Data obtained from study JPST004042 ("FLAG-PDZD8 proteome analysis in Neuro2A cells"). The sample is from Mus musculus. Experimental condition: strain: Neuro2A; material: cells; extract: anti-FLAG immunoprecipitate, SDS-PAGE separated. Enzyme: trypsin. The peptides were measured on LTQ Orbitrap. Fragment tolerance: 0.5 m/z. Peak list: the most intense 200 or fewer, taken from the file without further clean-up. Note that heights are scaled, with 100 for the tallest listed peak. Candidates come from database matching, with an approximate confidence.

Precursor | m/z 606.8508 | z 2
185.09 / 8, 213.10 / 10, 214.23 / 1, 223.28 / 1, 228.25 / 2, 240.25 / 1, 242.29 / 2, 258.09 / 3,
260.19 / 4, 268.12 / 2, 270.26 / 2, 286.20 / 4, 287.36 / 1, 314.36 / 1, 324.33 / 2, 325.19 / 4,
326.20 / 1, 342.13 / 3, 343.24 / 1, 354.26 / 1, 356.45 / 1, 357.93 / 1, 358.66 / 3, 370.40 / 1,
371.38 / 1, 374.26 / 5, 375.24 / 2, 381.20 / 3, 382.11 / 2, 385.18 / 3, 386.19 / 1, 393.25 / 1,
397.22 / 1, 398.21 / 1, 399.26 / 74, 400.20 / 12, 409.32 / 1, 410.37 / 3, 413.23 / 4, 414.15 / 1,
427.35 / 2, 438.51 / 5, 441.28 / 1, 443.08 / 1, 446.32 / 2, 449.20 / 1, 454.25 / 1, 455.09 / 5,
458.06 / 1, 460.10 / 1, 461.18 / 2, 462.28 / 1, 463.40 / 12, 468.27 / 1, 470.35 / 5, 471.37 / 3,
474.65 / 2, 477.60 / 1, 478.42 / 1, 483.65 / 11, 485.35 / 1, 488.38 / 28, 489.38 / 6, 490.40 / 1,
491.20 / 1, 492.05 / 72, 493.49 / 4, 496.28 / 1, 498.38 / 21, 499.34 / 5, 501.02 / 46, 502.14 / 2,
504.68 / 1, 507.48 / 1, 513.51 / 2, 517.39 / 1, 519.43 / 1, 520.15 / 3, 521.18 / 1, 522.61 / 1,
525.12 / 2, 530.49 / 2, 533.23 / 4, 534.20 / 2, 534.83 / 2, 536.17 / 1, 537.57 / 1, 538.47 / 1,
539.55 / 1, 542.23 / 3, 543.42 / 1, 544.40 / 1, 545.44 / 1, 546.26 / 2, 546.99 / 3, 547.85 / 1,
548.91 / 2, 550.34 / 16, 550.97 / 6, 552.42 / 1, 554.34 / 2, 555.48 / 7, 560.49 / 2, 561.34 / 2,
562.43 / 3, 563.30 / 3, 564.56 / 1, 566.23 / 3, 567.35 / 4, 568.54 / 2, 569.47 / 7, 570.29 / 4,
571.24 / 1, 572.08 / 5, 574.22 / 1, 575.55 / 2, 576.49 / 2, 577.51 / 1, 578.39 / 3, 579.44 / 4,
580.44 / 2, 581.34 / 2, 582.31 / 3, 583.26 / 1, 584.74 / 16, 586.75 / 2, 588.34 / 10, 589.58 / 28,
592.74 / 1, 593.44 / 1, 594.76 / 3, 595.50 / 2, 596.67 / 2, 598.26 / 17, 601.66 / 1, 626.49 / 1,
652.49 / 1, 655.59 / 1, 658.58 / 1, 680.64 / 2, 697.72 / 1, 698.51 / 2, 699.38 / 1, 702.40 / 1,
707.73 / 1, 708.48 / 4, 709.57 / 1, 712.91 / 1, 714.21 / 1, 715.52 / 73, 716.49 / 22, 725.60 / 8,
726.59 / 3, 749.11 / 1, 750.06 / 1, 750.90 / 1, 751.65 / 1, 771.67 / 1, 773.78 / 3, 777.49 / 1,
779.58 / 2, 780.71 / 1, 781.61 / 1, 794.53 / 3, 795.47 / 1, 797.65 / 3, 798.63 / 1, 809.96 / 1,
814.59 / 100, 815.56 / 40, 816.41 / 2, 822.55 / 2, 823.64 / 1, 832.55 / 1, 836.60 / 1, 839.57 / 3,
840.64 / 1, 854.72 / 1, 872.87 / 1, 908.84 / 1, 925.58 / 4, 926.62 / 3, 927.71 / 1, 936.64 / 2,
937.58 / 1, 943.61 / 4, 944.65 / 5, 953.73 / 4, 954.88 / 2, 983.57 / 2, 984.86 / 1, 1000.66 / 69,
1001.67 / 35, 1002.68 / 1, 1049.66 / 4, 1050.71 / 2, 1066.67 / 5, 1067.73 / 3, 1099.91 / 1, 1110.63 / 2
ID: LVE(cam)VNLNNIK [high]; (cam)-LVEVNLNNIK [very low]
Molecular formula: C53H93N15O17; Theoretical neutral mass: 1211.6874 Da; Error: -0.3 ppm; Backbone bonds with an ion: 8 of 9; Taxon: Mus musculus; Observed mass: 1211.687 Da
Annotated peaks (best match):
mz,ion
213.10,b2
242.29,y2-H2O
260.19,y2
374.26,y3
375.24,y3 isotope
399.26,b3
400.20,b3 isotope
488.38,y4
489.38,y4 isotope
492.05,y8-H2O++
498.38,b4
499.34,b4 isotope
501.02,y8++
550.34,y9++
598.26,p-H2O++
708.48,b6-NH3
709.57,b6-NH3 isotope
715.52,y6
716.49,y6 isotope
725.60,b6
726.59,b6 isotope
814.59,y7
815.56,y7 isotope
839.57,b7
840.64,b7 isotope
925.58,a8
953.73,b8
954.88,b8 isotope
1000.66,y8
1001.67,y8 isotope
1049.66,b9-NH3
1050.71,b9-NH3 isotope
1066.67,b9
1067.73,b9 isotope